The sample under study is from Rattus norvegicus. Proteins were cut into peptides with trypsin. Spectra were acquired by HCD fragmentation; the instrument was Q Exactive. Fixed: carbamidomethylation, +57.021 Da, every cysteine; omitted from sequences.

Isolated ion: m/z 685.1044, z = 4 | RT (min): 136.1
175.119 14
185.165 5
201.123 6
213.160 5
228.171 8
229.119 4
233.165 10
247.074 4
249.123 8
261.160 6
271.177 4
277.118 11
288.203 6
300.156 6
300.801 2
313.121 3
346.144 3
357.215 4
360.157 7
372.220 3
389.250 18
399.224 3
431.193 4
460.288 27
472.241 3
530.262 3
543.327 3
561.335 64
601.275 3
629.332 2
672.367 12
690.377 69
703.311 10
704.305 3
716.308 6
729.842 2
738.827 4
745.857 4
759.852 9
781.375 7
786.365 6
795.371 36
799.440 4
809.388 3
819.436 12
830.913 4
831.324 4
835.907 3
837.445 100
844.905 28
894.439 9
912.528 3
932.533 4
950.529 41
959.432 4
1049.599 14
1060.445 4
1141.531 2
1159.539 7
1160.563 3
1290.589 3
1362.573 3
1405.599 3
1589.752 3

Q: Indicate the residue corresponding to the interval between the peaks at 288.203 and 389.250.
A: Peak-to-peak difference 101.047; matches threonine (T), residue mass 101.048.

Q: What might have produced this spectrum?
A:
  VKEDEDDKTVMDLAVVLFETATLR: confident

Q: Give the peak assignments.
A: y1 175.119; y2 288.203; y3 389.250; y4 460.288; y5 561.335; y6 690.377; y7 837.445; y8 950.529; y9 1049.599; b2 228.171; b3 357.215; b4 472.241; b6 716.308; b8 959.432; b10 1159.539; b11 1290.589; b12++ 703.311; b13++ 759.852; b14++ 795.371; b15++ 844.905; b16++ 894.439; y2-NH3 271.177; y3-NH3 372.220; y5-H2O 543.327; y6-H2O 672.367; y7-H2O 819.436; b10-H2O 1141.531; b14-H2O++ 786.365; b15-H2O++ 835.907; int(VL-CO) 185.165; int(TV) 201.123; int(VL) 213.160; int(DL) 229.119; int(LF-CO) 233.165; int(MD) 247.074; int(FE-CO) 249.123; int(LF) 261.160; int(FE) 277.118; int(DLA) 300.156; int(VMD) 346.144; int(MDL) 360.157; int(DLAV) 399.224; int(MDLA) 431.193

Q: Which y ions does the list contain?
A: y1, y2, y3, y4, y5, y6, y7, y8 and y9.